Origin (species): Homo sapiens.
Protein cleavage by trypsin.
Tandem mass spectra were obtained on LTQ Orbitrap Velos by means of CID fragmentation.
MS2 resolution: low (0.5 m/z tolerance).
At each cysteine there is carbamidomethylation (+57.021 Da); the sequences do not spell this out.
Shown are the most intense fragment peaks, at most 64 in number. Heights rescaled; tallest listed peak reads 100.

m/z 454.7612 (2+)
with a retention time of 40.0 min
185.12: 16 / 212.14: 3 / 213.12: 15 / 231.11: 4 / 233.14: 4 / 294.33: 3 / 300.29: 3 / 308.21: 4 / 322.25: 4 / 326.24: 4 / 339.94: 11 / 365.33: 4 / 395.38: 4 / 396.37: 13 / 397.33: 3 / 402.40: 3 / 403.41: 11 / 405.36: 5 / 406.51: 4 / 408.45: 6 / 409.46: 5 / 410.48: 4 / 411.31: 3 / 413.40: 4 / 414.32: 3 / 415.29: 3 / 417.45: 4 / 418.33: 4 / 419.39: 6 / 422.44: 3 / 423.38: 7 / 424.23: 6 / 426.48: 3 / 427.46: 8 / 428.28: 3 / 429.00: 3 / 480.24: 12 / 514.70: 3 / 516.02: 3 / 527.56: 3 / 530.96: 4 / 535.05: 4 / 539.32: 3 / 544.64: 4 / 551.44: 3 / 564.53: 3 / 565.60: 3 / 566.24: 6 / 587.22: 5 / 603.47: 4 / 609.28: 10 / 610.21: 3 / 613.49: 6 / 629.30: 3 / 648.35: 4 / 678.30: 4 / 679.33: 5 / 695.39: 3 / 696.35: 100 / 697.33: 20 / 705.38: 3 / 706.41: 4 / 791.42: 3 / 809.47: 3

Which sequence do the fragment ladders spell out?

The uncharged mass of the precursor at m/z 454.7612 (2+) is 907.508 Da.

y ions: C-terminus first, starting mass water plus a proton (19.018):
y2 294.33: +275.31 = perhaps C(+57.02) + D, or F + K/Q, or K/Q + M(+15.99) (order unknown)
y3 365.33: +71.00 = A
y4 480.24: +114.91 = D
y5 609.28: +129.04 = E
y6 696.35: +87.07 = S
y7 809.47: +113.12 = L/I
Interval from the last y ion to the full peptide (MH+): 99.05 = V

From a start of one proton (1.007), the b ions read from the N-terminal end:
b2 213.12: +212.11 = perhaps D + P, or L/I + V (order unknown)
b3 300.29: +87.17 = S

These singly charged ions give only part of the sequence: VLSEDA(275.31 Da). Read L as L or I.

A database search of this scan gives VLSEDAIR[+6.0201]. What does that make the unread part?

IR[+6.0201] weighs 275.205, for the gap of 275.31.
Its calculated mass is 907.507 Da, and the precursor gives 907.508.

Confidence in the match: 0.99
Identified fragments:
* 696.35 = y_6
* 697.33 = y_6 iso1
* 185.12 = a_2
* 213.12 = b_2
* 396.37 = y_7-H2O 2+
* 480.24 = y_4
* 339.94 = y_6-H2O 2+
* 609.28 = y_5
* 679.33 = y_6-NH3
* 678.30 = y_6-H2O
* 365.33 = y_3
* 809.47 = y_7
* 294.33 = y_2
* 791.42 = y_7-H2O
* 300.29 = b_3
* 610.21 = y_5 iso1